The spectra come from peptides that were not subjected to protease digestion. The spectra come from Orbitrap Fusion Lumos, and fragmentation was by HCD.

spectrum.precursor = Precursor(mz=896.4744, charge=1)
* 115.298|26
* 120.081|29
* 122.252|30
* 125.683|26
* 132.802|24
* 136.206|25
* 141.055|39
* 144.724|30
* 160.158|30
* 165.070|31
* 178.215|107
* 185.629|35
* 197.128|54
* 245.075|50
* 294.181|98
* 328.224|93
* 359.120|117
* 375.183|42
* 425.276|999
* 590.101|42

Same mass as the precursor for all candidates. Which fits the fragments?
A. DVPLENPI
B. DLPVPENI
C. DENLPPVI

C, which is DENLPPVI. b and y ion matches: 0 for A, 1 for B and 4 for C.

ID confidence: fairly confident
Assigned peaks:
328.224: y3
425.276: y4
245.075: b2
359.120: b3
197.128: int(PV)
294.181: int(PPV)